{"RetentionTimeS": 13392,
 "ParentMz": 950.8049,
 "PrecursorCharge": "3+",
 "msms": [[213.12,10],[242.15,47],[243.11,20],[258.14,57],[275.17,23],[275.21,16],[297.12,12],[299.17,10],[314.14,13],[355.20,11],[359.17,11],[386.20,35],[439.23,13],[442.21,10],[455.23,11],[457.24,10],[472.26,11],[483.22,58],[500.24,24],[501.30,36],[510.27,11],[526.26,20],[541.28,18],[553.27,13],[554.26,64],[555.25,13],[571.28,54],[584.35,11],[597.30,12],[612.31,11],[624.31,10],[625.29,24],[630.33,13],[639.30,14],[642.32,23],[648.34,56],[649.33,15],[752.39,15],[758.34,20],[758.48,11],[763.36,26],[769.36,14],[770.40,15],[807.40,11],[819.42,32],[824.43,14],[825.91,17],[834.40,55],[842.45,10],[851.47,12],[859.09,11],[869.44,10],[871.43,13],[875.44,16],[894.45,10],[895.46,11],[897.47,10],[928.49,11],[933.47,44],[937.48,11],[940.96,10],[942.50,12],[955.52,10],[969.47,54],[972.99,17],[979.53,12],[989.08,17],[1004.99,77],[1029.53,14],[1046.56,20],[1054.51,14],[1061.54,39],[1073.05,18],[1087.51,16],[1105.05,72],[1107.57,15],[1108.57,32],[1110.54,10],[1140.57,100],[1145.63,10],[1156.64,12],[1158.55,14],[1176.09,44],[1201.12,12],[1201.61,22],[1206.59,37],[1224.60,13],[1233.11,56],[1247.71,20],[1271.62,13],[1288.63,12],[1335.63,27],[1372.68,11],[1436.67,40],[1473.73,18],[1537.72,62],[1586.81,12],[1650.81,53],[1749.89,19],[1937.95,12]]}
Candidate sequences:
  SGLQNAASIAGMVLTTEC(cam)IVADM(ox)PEKK - 99%
Formula: C119H204N32O42S3 | Theoretical neutral mass: 2849.3973 Da | Mass error: -1.6 ppm | Explained intensity: 76% | Cleavages seen: 22 of 26 | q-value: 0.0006 | Neutral mass: 2849.393 Da | Order taken from the database: S1-L3, P24-E25
Peak identities:
ion	m/z
y21^2+	1140.57
y18^2+	1004.99
y20^2+	1105.05
b6-17	554.26
y13	1537.72
b5-17	483.22
b3	258.14
y5	648.34
y23^2+	1233.11
y7	834.40
y17^2+	969.47
b6	571.28
y14	1650.81
y4-18^2+	242.15
y22^2+	1176.09
y8	933.47
y12	1436.67
y19^2+	1061.54
y10	1206.59
y4	501.30
b4	386.20
y21-64^2+	1108.57
y11	1335.63
y6	763.36
b5	500.24
b7-17	625.29
b7	642.32
y23-64^2+ 13C	1201.61
y9	1046.56
int(QN)	243.11
y15	1749.89
y13-64	1473.73
y20-64^2+	1073.05
y14^2+	825.91
y18-64^2+	972.99
y15^2+	875.44
y2	275.21
y7-64	770.40
y13^2+	769.36
y9-17	1029.53
b9-18	824.43
b6-18	553.27
int(QNA)	314.14
y5-18	630.33
y23-17^2+	1224.60
y11-64	1271.62
y14-64	1586.81
y24-17^2+	1288.63
y17	1937.95
y23-64^2+	1201.12
y17-64^2+	937.48
int(PEK)	355.20
y12-64	1372.68
int(AGMV)	359.17
b10-18	895.46
b9	842.45
int(GLQ)	299.17
y16^2+	940.96
b7-18	624.31

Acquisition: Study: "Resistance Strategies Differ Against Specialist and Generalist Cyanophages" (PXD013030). Conditions of this sample: organism: Synechococcus; treatment: cyanophage infection. The peptides come from proteins digested with trypsin. For these measurements the instrument was Q Exactive and fragmentation was done by HCD.